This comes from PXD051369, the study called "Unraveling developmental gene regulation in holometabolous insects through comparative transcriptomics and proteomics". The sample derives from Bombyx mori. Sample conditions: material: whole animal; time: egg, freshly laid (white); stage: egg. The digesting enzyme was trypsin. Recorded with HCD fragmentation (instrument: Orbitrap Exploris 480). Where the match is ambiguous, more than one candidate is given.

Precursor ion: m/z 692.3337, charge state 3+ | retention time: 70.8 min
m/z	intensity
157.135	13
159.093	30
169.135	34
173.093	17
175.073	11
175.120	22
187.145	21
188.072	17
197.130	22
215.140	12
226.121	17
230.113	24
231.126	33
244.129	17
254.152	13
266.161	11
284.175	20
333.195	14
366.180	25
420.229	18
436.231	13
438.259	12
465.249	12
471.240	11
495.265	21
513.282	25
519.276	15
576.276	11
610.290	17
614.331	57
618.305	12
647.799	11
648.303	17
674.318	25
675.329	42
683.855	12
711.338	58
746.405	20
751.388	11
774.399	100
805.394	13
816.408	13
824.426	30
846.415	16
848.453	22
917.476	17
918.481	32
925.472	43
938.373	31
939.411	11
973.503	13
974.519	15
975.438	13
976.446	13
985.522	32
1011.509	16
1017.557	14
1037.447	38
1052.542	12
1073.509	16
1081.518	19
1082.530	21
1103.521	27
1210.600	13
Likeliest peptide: SSGSSSDKSDVITLTDSNFK (90%)
Mods: none
Elemental formula: C85H139N23O37
Precursor mass error: +4.4 ppm
Explained intensity: 20%
Bond coverage: 8 of 19
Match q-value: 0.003
Species: Bombyx mori
Neutral mass: 2073.979 Da
Ion assignments:
b2 175.073
y4 495.265
y5 610.290
b14-NH3(2+) 674.318
y6 711.338
y7 824.426
y8 925.472
b10 938.373
b11 1037.447